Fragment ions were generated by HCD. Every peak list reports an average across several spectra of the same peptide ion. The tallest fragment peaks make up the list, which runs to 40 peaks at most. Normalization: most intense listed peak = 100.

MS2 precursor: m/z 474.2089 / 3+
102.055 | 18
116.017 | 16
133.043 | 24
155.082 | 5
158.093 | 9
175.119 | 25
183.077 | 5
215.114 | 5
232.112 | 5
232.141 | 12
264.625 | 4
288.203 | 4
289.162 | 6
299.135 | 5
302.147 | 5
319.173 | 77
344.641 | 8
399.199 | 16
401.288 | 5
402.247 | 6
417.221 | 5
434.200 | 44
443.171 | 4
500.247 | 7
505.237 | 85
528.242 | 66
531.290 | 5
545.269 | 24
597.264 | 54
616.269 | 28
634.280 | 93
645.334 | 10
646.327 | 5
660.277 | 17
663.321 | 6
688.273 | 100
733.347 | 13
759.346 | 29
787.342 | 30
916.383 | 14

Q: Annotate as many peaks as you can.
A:
* 175.119 = y(1) +R
* 232.141 = y(2) +G
* 319.173 = y(3) +S
* 434.200 = y(4) +D
* 505.237 = y(5) +A
* 634.280 = y(6) +E
* 733.347 = y(7) +V
* 399.199 = b(3) +(ac)-REA
* 528.242 = b(4) +E
* 264.625 = b(4)^2
* 688.273 = b(5) +C(cam)
* 344.641 = b(5)^2
* 787.342 = b(6) +V
* 916.383 = b(7) +E
* 158.093 = y(1)-17
* 215.114 = y(2)-17
* 302.147 = y(3)-17
* 616.269 = y(6)-18
* 500.247 = a(4)
* 660.277 = a(5)
* 759.346 = a(6)
* 102.055 = imm. E
* 133.043 = imm. C(cam)

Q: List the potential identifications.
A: (ac)-REAEC(cam)VEADSGR - 0.99

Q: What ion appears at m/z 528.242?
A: Ion b(4) is the peak at m/z 528.242: the first 4 residues (REAE), charge 1+.